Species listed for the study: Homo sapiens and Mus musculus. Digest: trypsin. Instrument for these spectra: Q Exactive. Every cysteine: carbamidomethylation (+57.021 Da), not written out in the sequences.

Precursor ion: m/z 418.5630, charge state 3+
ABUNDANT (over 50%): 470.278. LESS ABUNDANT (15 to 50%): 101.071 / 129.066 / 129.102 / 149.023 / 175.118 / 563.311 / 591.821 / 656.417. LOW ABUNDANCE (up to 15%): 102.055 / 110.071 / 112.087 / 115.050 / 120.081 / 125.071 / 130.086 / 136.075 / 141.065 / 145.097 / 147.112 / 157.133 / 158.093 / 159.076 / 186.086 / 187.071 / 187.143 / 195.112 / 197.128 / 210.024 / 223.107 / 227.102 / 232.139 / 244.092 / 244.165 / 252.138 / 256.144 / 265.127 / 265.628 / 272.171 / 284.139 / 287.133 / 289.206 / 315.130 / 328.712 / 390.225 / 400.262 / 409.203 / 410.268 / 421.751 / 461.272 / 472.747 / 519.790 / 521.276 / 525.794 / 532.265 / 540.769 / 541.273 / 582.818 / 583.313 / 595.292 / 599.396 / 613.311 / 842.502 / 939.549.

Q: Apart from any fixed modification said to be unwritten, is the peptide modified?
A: No reportable modification.

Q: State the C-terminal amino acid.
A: Arginine [R].

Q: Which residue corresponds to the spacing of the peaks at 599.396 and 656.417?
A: gap=57.021; residue=glycine (G); residue mass=57.021

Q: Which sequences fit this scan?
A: AGGEPWGAKKPR
Confidence: near certain, 99%

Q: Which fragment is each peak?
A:
a2: 101.07
imm. E: 102.06
imm. R-NH3: 112.09
int(GG): 115.05
b2: 129.07
a3: 158.09
int(GE-CO): 159.08
y1: 175.12
b3: 186.09
int(GE): 187.07
int(EP): 227.10
int(GGE): 244.09
int(PW-CO): 256.14
y2: 272.17
int(PW): 284.14
a4: 287.13
b4: 315.13
y6^2: 328.71
y3: 400.26
y7^2: 421.75
y8^2: 470.28
y9-H2O^2: 525.79
y10^2: 563.31
y11-H2O^2: 582.82
y11-NH3^2: 583.31
y11^2: 591.82
y5: 599.40
y6: 656.42
y7: 842.50
y8: 939.55

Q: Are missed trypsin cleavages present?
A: Total missed: 1 (after K9).

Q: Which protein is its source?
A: Cell cycle and apoptosis regulator protein 2 (CCAR2, Q8N163, Homo sapiens), residues 207 to 218; the same sequence is also encoded elsewhere (other genes: 1).